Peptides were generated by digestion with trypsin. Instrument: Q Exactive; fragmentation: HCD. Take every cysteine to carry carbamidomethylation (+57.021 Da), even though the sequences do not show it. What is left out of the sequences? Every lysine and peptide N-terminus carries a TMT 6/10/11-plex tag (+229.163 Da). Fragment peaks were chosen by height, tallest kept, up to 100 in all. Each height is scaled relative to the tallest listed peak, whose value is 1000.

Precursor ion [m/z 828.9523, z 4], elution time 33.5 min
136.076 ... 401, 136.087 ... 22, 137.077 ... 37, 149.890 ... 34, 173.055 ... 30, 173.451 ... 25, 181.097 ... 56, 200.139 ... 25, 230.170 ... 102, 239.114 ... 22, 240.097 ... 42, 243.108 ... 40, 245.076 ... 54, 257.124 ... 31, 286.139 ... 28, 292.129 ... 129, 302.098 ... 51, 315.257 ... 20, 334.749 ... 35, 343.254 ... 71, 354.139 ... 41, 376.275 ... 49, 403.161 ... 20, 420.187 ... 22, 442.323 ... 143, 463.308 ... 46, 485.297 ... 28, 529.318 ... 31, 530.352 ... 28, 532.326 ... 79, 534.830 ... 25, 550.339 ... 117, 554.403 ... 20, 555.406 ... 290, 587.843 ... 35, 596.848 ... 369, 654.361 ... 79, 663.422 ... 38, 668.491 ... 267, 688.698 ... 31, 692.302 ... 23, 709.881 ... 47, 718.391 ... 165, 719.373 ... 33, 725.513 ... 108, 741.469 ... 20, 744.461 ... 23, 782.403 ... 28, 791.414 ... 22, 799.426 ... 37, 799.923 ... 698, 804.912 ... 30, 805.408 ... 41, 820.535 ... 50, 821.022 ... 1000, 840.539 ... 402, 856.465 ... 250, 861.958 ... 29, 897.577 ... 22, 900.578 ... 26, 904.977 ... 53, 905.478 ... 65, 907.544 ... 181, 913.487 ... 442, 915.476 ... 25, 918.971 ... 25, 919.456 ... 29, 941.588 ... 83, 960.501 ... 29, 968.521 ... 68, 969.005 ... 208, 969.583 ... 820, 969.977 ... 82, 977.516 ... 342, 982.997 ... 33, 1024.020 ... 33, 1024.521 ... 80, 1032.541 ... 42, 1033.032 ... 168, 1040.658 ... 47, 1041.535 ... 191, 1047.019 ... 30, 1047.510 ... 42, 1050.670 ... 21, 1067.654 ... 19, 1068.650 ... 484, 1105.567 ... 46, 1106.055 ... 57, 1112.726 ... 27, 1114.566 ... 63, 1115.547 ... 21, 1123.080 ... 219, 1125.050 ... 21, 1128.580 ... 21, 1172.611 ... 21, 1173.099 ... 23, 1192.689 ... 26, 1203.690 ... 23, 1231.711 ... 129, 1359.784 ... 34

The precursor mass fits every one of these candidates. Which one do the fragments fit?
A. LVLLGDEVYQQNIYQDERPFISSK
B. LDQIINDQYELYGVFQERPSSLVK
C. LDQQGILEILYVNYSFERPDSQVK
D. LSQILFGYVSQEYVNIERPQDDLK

A
Matched b and y ions per candidate: 27 for A, 2 for B, 2 for C and 2 for D.

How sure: confident
Matched peaks: 136.08 Imm-Y; 137.08 Imm-Y isotope; 173.06 int GD; 230.17 intact tag; 243.11 int QN; 245.08 int DE; 257.12 int QQ; 286.14 int LGD; 292.13 int YQ; 302.10 int GDE; 315.26 a(1); 343.25 b(1); 376.28 y(1); 420.19 int YQQ; 442.32 b(2); 463.31 y(2); 532.33 y(7)^2+; 550.34 y(3); 555.41 b(3); 587.84 y(8)-H2O^2+; 596.85 y(8)^2+; 654.36 y(9)^2+; 663.42 y(4); 668.49 b(4); 709.88 y(10)-NH3^2+; 718.39 y(10)^2+; 725.51 b(5); 791.41 y(11)-NH3^2+; 799.92 y(11)^2+; 840.54 b(6); 856.47 y(12)^2+; 904.98 y(13)-NH3^2+; 905.48 y(13)-NH3^2+ isotope; 907.54 y(6); 913.49 y(13)^2+; 941.59 a(7); 969.01 y(14)-NH3^2+; 969.58 b(7); 977.52 y(14)^2+; 1032.54 y(15)-H2O^2+; 1033.03 y(15)-NH3^2+; 1040.66 a(8); 1041.54 y(15)^2+; 1068.65 b(8); 1114.57 y(16)-NH3^2+; 1123.08 y(16)^2+; 1172.61 y(17)^2+; 1192.69 y(8); 1231.71 b(9); 1359.78 b(10)